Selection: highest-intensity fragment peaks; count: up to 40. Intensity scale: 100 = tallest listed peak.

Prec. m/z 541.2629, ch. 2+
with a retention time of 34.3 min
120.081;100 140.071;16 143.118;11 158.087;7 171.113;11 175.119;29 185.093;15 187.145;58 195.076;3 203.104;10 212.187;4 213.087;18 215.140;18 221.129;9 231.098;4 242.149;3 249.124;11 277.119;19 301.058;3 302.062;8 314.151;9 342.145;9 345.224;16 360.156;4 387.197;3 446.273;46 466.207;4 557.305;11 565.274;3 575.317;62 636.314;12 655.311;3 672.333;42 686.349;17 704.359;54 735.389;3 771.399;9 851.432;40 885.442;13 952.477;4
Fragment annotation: 175.119 (y1+) | 345.224 (y3+) | 446.273 (y4+) | 575.317 (y5+) | 704.359 (y6+) | 851.432 (y7+) | 952.477 (y8+) | 231.098 (b2+) | 557.305 (y5-H2O+) | 686.349 (y6-H2O+) | 213.087 (b2-H2O+) | 360.156 (b3-H2O+) | 203.104 (a2+) | 143.118 (int(GL-CO)) | 171.113 (int(GL)) | 221.129 (int(TF-CO)) | 249.124 (int(TF)) | 277.119 (int(FE)) | 120.081 (imm. F)
Peptide: ETFEETGLR
Estimated confidence: 99%
Close rivals: none in contention
Mods: none | Formula: C46H72N12O18 | Calculated monoisotopic mass: 1080.5088 Da | Precursor error: +2.3 ppm | Matched intensity: 66% | Bonds covered: 7 of 8 | Organism: Brucella abortus
Looks chimeric with: TLAVVDHNVPTSPDR (3+), giving 215.140 (b2+) | 387.197 (y3+) | 672.333 (y6+) | 771.399 (y7+) | 885.442 (y8+)

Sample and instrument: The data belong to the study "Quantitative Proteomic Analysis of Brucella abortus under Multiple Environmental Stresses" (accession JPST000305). The sample was prepared from Brucella abortus. The sample: strain: 104-M; material: cells. Digestion: trypsin. The instrument used was Q Exactive.